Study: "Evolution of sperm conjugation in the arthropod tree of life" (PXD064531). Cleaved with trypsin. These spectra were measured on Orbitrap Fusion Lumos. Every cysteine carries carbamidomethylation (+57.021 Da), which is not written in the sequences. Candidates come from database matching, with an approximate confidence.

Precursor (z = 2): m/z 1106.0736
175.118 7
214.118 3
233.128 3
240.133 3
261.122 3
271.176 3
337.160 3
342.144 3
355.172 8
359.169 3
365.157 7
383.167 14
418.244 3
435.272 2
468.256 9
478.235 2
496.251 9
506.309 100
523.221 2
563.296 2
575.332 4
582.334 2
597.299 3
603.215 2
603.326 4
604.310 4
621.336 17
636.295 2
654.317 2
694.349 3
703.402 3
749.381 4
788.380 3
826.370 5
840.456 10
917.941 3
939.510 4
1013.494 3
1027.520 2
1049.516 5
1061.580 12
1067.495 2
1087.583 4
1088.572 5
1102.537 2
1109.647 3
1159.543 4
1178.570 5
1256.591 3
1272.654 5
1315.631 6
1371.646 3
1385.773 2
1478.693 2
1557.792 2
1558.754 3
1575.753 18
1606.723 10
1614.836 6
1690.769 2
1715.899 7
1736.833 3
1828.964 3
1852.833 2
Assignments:
355.172 → a4
365.157 → b4-H2O
383.167 → b4
468.256 → a5
478.235 → b5-H2O
496.251 → b5
597.299 → b6
654.317 → b7
703.402 → y6
826.370 → b9
840.456 → y7
917.941 → b18-H2O 2+
939.510 → y8
1102.537 → b11
1109.647 → y10
1159.543 → b12
1385.773 → y12
1614.836 → y15
1715.899 → y16
1828.964 → y17
Likeliest peptide: TGSHITGGDIYGIVHENTLVK
Match probability: 99%
Modified residues: none | Molecular formula: C97H155N27O32 | Theoretical neutral mass: 2210.1331 Da | Precursor error: -0.2 ppm | Matched intensity: 27% | Bonds covered: 10 of 20 | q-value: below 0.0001 | Protein match: H(+)-transporting two-sector ATPase (g.32260, A0A1B6FJR4) | Measured neutral mass: 2210.133 Da | Residues whose order the peaks leave open: T1-H4, G8-D9, I10-Y11, E16-K21
Another precursor seems to contribute: NPFYDPYHENSVWGPHPR, charge 2, m/z 1106.50; its peaks: y1 175.118, b3 359.169, y6 749.381, y10 1178.570, y11 1315.631, y12 1478.693, y13 1575.753, y14 1690.769